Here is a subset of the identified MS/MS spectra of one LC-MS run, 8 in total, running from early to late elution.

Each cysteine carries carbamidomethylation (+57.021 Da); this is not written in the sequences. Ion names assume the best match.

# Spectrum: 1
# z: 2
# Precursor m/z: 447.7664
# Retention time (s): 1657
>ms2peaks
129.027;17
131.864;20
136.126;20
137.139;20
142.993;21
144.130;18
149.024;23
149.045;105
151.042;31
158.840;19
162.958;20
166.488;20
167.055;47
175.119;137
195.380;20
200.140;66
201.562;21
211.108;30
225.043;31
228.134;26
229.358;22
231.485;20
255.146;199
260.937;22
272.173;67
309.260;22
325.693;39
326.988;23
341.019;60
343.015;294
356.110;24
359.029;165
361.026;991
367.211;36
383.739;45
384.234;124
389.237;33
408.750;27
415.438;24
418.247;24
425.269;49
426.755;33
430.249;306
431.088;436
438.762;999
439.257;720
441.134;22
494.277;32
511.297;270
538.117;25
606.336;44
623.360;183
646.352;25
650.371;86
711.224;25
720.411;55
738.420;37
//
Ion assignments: 175.119: y1 | 200.140: a2 | 211.108: b2-NH3 | 228.134: b2 | 255.146: y2-NH3 | 272.173: y2 | 325.693: y6-NH3^2 | 367.211: b3-NH3 | 383.739: y7^2 | 384.234: b3 | 438.762: precursor-H2O^2 | 439.257: precursor-NH3^2 | 494.277: y5-NH3 | 511.297: y5 | 606.336: b6-NH3 | 623.360: b6 | 650.371: y6-NH3 | 720.411: b7
Ranking:
  QVRPAAPR	95%
Modified residues: none; Source protein: Small ribosomal subunit protein eS10B (rps1002, O13614)

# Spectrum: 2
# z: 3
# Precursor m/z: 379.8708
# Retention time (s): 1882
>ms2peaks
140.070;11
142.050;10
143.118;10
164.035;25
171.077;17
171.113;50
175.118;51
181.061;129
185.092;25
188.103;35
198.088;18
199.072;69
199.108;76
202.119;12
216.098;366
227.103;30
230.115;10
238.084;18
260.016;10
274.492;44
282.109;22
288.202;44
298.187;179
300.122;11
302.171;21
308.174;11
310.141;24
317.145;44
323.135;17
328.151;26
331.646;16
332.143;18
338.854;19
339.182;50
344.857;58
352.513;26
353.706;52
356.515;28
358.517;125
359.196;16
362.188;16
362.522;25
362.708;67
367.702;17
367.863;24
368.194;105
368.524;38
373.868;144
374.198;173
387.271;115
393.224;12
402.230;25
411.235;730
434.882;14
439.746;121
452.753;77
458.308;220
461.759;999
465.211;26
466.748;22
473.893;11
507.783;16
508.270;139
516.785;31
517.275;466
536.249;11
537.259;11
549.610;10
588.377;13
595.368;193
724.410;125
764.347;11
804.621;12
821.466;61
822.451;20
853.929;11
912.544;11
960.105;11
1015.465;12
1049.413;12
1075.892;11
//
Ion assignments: 143.118: internal-AV-CO | 171.113: internal-AV | 175.118: y1 | 188.103: a2 | 198.088: b2-H2O | 199.072: b2-NH3 | 199.108: internal-TP | 202.119: internal-QT-CO | 216.098: b2 | 227.103: internal-PE | 230.115: internal-QT | 274.492: y7^3 | 288.202: y2 | 298.187: y5^2 | 300.122: b3-NH3 | 308.174: y8^3 | 310.141: internal-TPE-H2O | 317.145: b3 | 328.151: internal-TPE | 331.646: b6-H2O^2 | 332.143: b6-NH3^2 | 353.706: y6-H2O^2 | 362.708: y6^2 | 373.868: precursor-H2O^3 | 374.198: precursor-NH3^3 | 387.271: y3 | 402.230: y7-H2O^2 | 411.235: y7^2 | 452.753: y8-H2O^2 | 458.308: y4 | 461.759: y8^2 | 465.211: internal-TPEH | 516.785: y9-H2O^2 | 517.275: y9-NH3^2 | 595.368: y5 | 724.410: y6 | 821.466: y7
Ranking:
  SQTPEHAVIR	99%
Modified residues: none; Source protein: Elongator complex protein 2 (elp2, O94533)

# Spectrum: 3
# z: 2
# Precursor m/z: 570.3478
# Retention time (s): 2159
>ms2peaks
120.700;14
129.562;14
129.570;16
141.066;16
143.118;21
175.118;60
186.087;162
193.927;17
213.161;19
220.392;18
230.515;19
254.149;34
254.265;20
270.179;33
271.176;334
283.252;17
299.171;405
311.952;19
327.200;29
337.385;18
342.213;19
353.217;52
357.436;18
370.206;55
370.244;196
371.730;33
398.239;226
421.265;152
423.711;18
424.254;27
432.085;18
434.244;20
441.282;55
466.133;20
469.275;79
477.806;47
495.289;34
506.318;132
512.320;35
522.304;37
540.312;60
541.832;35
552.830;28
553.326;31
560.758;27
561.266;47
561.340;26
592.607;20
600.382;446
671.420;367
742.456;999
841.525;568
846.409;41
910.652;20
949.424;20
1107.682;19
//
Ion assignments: 175.118: y1 | 186.087: b3 | 213.161: internal-LV | 270.179: internal-GLV | 271.176: a4 | 299.171: b4 | 370.244: a5 | 371.730: y7^2 | 398.239: b5 | 421.265: y8^2 | 441.282: a6 | 469.275: b6 | 477.806: y9^2 | 506.318: y10^2 | 512.320: a7 | 522.304: b7-H2O | 540.312: b7 | 541.832: y11^2 | 561.340: precursor-H2O^2 | 600.382: y5 | 671.420: y6 | 742.456: y7 | 841.525: y8
Ranking:
  GAGLVAAPVTKR	99%
Modified residues: none; Source protein: Small ribosomal subunit protein uS5 (rps2, O74892)

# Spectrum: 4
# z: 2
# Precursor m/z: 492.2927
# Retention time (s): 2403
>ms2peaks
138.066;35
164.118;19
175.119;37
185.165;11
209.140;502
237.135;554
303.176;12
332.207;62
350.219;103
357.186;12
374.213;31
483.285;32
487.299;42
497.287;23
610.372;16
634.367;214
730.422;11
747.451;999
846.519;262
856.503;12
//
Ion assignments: 175.119: y1 | 209.140: a2 | 237.135: b2 | 303.176: y2 | 332.207: b3-H2O | 350.219: b3 | 357.186: y3-NH3 | 374.213: y3 | 483.285: precursor-H2O^2 | 487.299: y4 | 497.287: b4 | 610.372: b5 | 634.367: y5 | 730.422: y6-NH3 | 747.451: y6 | 846.519: y7
Ranking:
  HVIFIAQR	99%
Modified residues: none; Source protein: Small ribosomal subunit protein eS7 (rps7, Q10101)

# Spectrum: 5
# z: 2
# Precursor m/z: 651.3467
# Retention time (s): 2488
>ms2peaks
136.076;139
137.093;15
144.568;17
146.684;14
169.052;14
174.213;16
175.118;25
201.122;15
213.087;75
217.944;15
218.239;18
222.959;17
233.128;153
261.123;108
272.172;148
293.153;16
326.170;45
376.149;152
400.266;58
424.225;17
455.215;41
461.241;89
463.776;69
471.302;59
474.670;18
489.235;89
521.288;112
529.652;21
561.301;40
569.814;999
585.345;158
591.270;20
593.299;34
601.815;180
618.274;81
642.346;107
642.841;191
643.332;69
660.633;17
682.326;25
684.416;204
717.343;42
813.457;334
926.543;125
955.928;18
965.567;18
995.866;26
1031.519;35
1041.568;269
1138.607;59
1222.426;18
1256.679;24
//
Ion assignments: 136.076: immonium Y | 175.118: y1 | 213.087: internal-PD | 233.128: a2 | 261.123: b2 | 272.172: y2 | 326.170: internal-PDI | 376.149: b3 | 400.266: y3 | 455.215: internal-PDIE | 461.241: a4 | 463.776: y8^2 | 471.302: y4 | 489.235: b4 | 521.288: y9^2 | 561.301: y10-NH3^2 | 569.814: y10^2 | 585.345: y5 | 618.274: b5 | 642.346: precursor-H2O^2 | 684.416: y6 | 717.343: b6 | 813.457: y7 | 926.543: y8 | 1041.568: y9 | 1138.607: y10
Ranking:
  YPDIEVNAKPR	99%
Modified residues: none; Source protein: Pre-mRNA-splicing factor sap62 (sap62, Q9P7L8)

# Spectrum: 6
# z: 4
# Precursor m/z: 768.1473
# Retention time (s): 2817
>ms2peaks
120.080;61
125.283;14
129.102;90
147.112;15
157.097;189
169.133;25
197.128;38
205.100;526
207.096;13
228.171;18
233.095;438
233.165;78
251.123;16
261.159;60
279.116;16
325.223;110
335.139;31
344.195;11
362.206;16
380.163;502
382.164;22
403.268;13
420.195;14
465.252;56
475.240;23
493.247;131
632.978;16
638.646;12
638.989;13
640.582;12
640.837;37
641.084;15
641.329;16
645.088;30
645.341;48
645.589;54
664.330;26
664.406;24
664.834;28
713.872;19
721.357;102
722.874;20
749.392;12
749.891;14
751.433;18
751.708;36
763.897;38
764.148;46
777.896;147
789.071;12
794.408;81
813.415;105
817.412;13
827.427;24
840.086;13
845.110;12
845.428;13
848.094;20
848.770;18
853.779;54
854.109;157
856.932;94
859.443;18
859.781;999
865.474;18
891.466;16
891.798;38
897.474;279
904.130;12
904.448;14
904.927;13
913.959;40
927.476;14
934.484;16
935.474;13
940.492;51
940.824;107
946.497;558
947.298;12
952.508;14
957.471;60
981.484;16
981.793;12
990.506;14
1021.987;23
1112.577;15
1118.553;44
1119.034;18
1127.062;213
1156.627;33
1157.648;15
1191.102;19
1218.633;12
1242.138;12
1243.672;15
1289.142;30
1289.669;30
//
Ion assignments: 120.080: immonium F | 129.102: y1-H2O | 147.112: y1 | 169.133: internal-PV-CO | 197.128: internal-PV | 205.100: a2 | 228.171: internal-VK | 233.095: b2 | 233.165: internal-FL-CO | 251.123: internal-MF-CO | 261.159: internal-FL | 279.116: internal-MF | 325.223: internal-PVK | 380.163: b3 | 403.268: y3 | 465.252: a4 | 475.240: b4-H2O | 493.247: b4 | 638.646: y17^3 | 664.330: y11^2 | 664.406: internal-PVKPLE | 664.834: y11^2 isotope | 713.872: b13-H2O^2 | 721.357: y12^2 | 722.874: b13^2 | 749.392: b14-H2O^2 | 749.891: b14-NH3^2 | 751.708: y20^3 | 763.897: precursor-NH3^4 | 764.148: precursor-NH3^4 isotope | 777.896: y13^2 | 794.408: y21^3 | 813.415: y14^2 | 827.427: y22^3 | 856.932: y15^2 | 859.781: y23^3 | 897.474: y24^3 | 913.959: y16^2 | 946.497: y25^3 | 957.471: y17^2 | 981.484: y8-NH3 | 1021.987: y18^2 | 1112.577: y9 | 1118.553: y20-NH3^2 | 1127.062: y20^2 | 1156.627: b10 | 1191.102: y21^2 | 1243.672: b11 | 1289.142: y23^2
Ranking:
  TMFLPVKPLESNSALNSQNEHTEVQKK	99%
Modified residues: none; Source protein: Pre-mRNA-splicing factor cwf28 (cwf28, O43031)

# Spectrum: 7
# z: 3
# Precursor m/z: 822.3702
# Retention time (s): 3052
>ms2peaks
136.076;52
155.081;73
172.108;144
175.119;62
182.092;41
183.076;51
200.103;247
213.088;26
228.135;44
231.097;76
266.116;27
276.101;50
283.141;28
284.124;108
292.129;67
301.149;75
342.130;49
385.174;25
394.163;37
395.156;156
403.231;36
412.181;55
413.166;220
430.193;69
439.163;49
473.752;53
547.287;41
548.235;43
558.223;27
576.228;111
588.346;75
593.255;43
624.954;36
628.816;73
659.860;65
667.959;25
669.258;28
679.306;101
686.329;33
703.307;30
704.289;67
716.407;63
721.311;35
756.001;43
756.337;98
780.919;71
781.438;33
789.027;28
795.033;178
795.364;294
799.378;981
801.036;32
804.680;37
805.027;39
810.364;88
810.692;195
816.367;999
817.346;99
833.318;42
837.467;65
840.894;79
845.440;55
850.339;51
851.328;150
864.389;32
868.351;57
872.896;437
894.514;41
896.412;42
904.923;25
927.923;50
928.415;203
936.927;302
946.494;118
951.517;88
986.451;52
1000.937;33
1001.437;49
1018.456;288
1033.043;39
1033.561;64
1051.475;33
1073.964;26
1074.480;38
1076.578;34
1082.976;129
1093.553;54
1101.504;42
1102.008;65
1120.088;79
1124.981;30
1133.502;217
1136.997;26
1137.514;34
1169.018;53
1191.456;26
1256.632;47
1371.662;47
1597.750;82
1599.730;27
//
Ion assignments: 136.076: immonium Y | 172.108: a2 | 175.119: y1 | 182.092: b2-H2O | 183.076: b2-NH3 | 200.103: b2 | 213.088: internal-TE-H2O | 231.097: internal-TE | 276.101: internal-QM[+15.9949] | 283.141: b3-H2O | 284.124: b3-NH3 | 292.129: internal-YQ | 301.149: b3 | 342.130: internal-PED | 394.163: internal-TEY | 403.231: y3 | 412.181: b4-H2O | 413.166: b4-NH3 | 430.193: b4 | 439.163: internal-YQM[+15.9949] | 473.752: y8^2 | 547.287: y9^2 | 576.228: b5-NH3 | 588.346: y5 | 593.255: b5 | 628.816: y10^2 | 686.329: y11^2 | 703.307: b6-H2O | 704.289: b6-NH3 | 716.407: y6 | 721.311: b6 | 756.001: y18^3 | 756.337: y18^3 isotope | 799.378: y13^2 | 801.036: precursor-CH4SO^3 | 816.367: precursor-H2O^3 | 840.894: y14-CH4SO^2 | 845.440: y7 | 850.339: b7-H2O | 851.328: b7-NH3 | 864.389: y14-NH3^2 | 868.351: b7 | 872.896: y14^2 | 904.923: y15-CH4SO^2 | 927.923: y15-H2O^2 | 928.415: y15-NH3^2 | 936.927: y15^2 | 946.494: y8 | 986.451: y16-CH4SO^2 | 1018.456: y16^2 | 1073.964: y17-H2O^2 | 1082.976: y17^2 | 1093.553: y9 | 1101.504: y18-CH4SO^2 | 1102.008: y18-CH4SO^2 isotope | 1124.981: y18-NH3^2 | 1133.502: y18^2 | 1136.997: b19-H2O^2 | 1169.018: y19^2 | 1191.456: b10-H2O | 1256.632: y10 | 1371.662: y11 | 1597.750: y13
Ranking:
  QATEYQM[+15.9949]PEDYFTEQGKLDR	99%
Modified residues: oxidation on M7; Source protein: Pre-mRNA-splicing factor ATP-dependent RNA helicase-like protein cdc28 (cdc28, Q10752)

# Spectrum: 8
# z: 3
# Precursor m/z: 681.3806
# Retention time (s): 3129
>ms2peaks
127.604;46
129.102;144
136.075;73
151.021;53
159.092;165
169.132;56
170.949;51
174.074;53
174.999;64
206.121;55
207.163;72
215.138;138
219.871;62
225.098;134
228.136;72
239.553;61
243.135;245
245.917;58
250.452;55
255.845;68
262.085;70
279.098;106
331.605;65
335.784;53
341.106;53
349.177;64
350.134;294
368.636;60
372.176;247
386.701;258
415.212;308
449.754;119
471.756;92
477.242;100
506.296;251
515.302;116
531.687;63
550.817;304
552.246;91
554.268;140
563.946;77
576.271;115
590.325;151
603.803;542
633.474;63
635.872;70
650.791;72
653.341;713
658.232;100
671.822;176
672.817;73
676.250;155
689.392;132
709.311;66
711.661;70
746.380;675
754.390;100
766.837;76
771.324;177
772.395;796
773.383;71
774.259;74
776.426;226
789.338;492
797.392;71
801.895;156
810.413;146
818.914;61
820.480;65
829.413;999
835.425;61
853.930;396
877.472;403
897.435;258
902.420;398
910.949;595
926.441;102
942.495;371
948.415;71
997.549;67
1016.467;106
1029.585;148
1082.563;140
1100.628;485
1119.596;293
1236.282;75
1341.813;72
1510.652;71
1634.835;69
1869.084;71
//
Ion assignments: 386.701: y7^2 | 415.212: y8^2 | 449.754: b9-H2O^2 | 471.756: y9^2 | 506.296: b10-H2O^2 | 515.302: b10^2 | 550.817: b11^2 | 576.271: y5 | 635.872: b13^2 | 754.390: y7-H2O | 772.395: y7 | 829.413: y8 | 942.495: y9 | 1029.585: b10 | 1100.628: b11
Ranking:
  KTLTANVTSLALGPVQEGSR	90%
Modified residues: none; Source protein: Pre-mRNA-splicing factor prp12 (prp12, Q9UTT2)
Apparently also in the isolation window: IEELTSVIQSSR, charge 2, m/z 681.37; its peaks: 243.135: b2 | 372.176: b3 | 477.242: y4 | 590.325: y5 | 689.392: y6 | 776.426: y7 | 877.472: y8 | 1119.596: y10

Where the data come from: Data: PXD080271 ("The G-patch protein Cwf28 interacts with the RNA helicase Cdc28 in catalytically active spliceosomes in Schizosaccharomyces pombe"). This sample is of Schizosaccharomyces pombe origin. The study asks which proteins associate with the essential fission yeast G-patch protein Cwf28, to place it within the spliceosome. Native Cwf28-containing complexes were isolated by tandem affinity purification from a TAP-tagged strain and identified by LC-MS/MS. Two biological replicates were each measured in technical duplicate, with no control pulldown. Proteins were digested with trypsin. Setup: LTQ Orbitrap Elite, HCD.